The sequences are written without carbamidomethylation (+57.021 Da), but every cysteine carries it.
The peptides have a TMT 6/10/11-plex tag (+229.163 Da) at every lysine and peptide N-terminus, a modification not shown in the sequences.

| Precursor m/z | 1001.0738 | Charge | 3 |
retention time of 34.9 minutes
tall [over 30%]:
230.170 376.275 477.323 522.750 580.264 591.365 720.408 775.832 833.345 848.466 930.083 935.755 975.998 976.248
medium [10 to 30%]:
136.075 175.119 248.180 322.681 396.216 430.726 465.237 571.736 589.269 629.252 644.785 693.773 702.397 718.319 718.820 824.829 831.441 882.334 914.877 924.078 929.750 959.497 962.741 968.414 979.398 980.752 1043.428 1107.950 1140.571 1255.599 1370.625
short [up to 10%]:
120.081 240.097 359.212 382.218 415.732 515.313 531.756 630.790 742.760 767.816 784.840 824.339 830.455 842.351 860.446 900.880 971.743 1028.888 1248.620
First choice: EREFS(+79.97)S(+79.97)DDEFDDYEQENTK, 0.99
Elemental formula: C115[13C]8H181N27[15N]2O54P2; Explained intensity: 44%; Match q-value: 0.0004; From protein: Protein RCC2 homolog (rcc2, Q6NYE2); Organism: Danio rerio; Measured neutral mass: 3000.200 Da; Residues the ladder does not order: S5-E9, Y13-E14
Peak annotations:
m/z 591.37: y3
m/z 720.41: y4
m/z 376.28: y1
m/z 848.47: y5
m/z 477.32: y2
m/z 230.17: intact tag
m/z 1140.57: y7
m/z 430.73: b5-H3PO4²⁺
m/z 831.44: y5-NH3
m/z 629.25: b8-H3PO4²⁺
m/z 882.33: b12-H3PO4²⁺
m/z 1255.60: y8
m/z 396.22: b4²⁺
m/z 693.77: b9-H3PO4²⁺
m/z 968.41: prec-H3PO4³⁺
m/z 136.08: imm(Y)
m/z 702.40: y4-H2O
m/z 322.68: b3²⁺
m/z 959.50: y6-H2O
m/z 571.74: b7-H3PO4²⁺
m/z 1370.63: y9
m/z 742.76: b9²⁺
m/z 120.08: imm(F)
m/z 515.31: b2
m/z 415.73: y5-H2O²⁺
m/z 860.45: b5-H3PO4
m/z 359.21: b1
m/z 830.46: y5-H2O

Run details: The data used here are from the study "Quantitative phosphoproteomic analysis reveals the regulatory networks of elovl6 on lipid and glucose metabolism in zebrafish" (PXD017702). The sample analysed here came from Danio rerio. The sample: material: liver; extract: IMAC phosphopeptide enrichment; tmt mix: wild type and elovl6 knockout livers. The peptides come from proteins digested with trypsin. Spectra from Q Exactive Plus, fragmentation method HCD.